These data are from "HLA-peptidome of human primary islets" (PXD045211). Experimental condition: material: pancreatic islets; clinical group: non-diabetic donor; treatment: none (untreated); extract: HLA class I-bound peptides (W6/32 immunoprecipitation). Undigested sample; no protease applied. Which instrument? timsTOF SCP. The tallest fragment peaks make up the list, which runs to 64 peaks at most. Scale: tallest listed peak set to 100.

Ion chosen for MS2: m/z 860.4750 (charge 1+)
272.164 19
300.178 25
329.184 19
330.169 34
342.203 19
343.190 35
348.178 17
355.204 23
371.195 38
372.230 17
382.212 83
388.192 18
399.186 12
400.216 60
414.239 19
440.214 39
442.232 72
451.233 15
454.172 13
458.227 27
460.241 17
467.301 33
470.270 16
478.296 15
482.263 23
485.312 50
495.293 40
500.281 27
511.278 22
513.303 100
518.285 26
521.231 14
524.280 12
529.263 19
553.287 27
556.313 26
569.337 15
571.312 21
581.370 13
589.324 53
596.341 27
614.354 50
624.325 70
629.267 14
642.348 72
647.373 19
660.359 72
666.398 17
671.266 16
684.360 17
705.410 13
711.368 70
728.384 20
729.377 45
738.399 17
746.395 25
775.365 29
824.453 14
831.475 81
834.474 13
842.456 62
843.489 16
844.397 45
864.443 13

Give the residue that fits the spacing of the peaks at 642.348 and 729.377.
A gap of 87.029 fits serine (S), residue mass 87.032.

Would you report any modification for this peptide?
Negative.

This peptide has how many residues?
9 amino acid residues.

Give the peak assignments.
y3 = 348.18, y5 = 518.29, y6 = 589.32, y7 = 660.36, b3 = 272.16, b4 = 343.19, b5 = 400.22, b6 = 513.30, b7 = 642.35, b8 = 729.38, y3-H2O = 330.17, y5-H2O = 500.28, y6-H2O = 571.31, b5-H2O = 382.21, b6-H2O = 495.29, b7-H2O = 624.33, b8-H2O = 711.37, a5 = 372.23, a6 = 485.31, a7 = 614.35, precursor-H2O = 842.46, AGLE internal = 371.20

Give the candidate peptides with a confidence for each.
{"SLAAGLESL": "98%"}

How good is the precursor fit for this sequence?
The mass error is +3.1 ppm, as the calculated m/z is 860.4724.

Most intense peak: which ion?
That peak, m/z 513.303, is b6: the first 6 residues (SLAAGL), charge 1+.

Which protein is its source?
Probable E3 ubiquitin-protein ligase HERC1 (HERC1, Q15751), residues 3205 to 3213.